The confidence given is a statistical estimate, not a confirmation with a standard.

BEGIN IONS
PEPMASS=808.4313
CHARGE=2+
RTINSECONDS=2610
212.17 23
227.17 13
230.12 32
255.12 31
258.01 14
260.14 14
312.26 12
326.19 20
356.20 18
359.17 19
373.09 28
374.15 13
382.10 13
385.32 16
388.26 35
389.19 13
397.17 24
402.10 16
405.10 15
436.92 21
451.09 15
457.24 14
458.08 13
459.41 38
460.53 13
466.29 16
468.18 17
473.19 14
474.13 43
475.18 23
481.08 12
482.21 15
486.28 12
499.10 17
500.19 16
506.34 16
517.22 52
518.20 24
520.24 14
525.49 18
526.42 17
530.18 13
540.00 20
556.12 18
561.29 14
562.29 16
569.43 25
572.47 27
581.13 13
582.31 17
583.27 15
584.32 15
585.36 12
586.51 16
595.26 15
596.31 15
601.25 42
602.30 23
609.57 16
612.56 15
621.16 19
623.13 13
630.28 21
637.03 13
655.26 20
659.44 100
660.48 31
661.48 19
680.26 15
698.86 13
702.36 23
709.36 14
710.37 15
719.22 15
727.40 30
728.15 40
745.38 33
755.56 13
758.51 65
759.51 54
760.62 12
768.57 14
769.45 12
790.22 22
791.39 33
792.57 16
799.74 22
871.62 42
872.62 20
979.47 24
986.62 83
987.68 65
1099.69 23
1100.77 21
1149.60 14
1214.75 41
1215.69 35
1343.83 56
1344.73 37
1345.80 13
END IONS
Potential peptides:
1. (carb)-TQEDLDIVSLAGALK [65%]
2. none of these [35%]
Neutral mass: 1614.848 Da
What each peak is:
255.12 → b2-H2O
260.14 → y2
388.26 → y4
402.10 → b3
459.41 → y5
460.53 → y5+i
517.22 → b4
518.20 → b4+i
572.47 → y6
630.28 → b5
659.44 → y7
660.48 → y7+i
727.40 → b6-H2O or y14-H2O^2
745.38 → b6
758.51 → y8
799.74 → precursor-H2O^2
871.62 → y9
872.62 → y9+i
986.62 → y10
987.68 → y10+i
1099.69 → y11
1214.75 → y12
1215.69 → y12+i
1343.83 → y13
1344.73 → y13+i

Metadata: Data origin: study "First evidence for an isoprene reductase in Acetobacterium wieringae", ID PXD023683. Pooled cell aggregates bead-beaten, 30 kDa filter washed, FASP with DTT/iodoacetamide and trypsin; nanoLC C18 30 min gradient, Orbitrap Fusion Lumos positive ESI data-dependent acquisition, label-free. Sample details: organism: enrichment culture (Acetobacterium wieringae and Comamonas sp.); material: cells; medium: H2/bicarbonate minimal medium; treatment: no isoprene; time: 10 days. The proteins had been digested by trypsin. Mass spectrometer: Orbitrap Fusion Lumos. Fragmentation method: HCD. MS2 resolution: low (0.5 m/z tolerance).